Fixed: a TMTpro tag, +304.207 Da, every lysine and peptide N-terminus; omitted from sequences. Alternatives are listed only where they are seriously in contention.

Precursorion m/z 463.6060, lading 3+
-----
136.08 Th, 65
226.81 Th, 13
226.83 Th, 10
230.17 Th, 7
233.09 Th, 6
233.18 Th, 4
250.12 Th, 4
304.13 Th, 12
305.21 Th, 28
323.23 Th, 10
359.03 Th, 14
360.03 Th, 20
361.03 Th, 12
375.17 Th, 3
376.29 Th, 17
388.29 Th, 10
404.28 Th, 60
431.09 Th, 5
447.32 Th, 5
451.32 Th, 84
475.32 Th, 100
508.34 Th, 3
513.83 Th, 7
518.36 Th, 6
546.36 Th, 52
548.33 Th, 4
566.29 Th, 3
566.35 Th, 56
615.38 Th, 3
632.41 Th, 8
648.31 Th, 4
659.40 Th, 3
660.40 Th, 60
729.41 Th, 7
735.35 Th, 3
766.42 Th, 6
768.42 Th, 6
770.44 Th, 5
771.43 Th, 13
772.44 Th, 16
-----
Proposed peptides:
1. VAANYDK, probability 0.98
Formula: C50[13C]14H103N11[15N]4O18
Monoisotopic mass: 1387.7957 Da
Mass error: +0.4 ppm
Organism: Bdellovibrio bacteriovorus
Ion assignments: 136.08 [Y immonium]; 305.21 [cleaved tag]; 376.29 [a1]; 404.28 [b1]; 447.32 [a2]; 451.32 [y1]; 475.32 [b2]; 518.36 [a3]; 546.36 [b3]; 548.33 [y2-18]; 566.35 [y2]; 632.41 [a4]; 660.40 [b4]; 729.41 [y3]

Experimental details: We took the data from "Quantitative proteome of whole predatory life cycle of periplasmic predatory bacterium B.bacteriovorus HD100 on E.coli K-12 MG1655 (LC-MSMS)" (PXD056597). Taxon: Bdellovibrio bacteriovorus HD100. The sample: strain: HD100 and K-12 MG1655; material: cell pellet; genotype: wild type; medium: Ca/HEPES buffer. Cleavage enzyme: trypsin. Measurements were performed with Orbitrap Fusion Lumos as the instrument.